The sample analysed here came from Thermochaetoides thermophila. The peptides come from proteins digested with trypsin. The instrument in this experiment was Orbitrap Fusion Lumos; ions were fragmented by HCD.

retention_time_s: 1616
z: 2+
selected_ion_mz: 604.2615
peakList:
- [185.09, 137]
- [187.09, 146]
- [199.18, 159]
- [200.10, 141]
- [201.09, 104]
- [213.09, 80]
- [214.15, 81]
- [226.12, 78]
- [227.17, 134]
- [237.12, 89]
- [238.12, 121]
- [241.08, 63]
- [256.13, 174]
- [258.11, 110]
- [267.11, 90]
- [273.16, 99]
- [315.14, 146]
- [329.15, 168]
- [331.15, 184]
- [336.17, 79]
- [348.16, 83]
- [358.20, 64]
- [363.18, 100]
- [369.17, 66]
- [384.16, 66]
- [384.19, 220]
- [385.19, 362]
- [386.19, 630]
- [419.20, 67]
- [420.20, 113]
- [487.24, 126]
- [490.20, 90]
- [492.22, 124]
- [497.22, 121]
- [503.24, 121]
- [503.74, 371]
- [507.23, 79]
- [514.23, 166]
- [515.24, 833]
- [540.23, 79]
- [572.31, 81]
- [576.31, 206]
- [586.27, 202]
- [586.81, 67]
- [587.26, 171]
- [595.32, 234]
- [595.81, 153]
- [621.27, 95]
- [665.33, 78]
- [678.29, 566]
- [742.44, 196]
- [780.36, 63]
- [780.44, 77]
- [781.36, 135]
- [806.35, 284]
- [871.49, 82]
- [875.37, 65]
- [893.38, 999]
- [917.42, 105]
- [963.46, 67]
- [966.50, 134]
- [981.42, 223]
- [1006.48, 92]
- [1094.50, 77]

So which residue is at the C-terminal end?
R, that is, arginine.

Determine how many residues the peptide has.
Peptide length = 11 residues.

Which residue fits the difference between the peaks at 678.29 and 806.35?
The peaks are 128.06 apart, matching glutamine (Q) with residue mass 128.06.

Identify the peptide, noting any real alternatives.
1) GAWSQGEEGMR (confidence 99%)

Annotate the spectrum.
315.14  b3
363.18  y3
384.16  b4-H2O
492.22  y4
540.23  y9^2+
587.26  b6
621.27  y5
678.29  y6
806.35  y7
875.37  y8-H2O
893.38  y8

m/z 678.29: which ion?
The ion observed at m/z 678.29 is y6. It represents the last 6 residues (GEEGMR), charge 1+.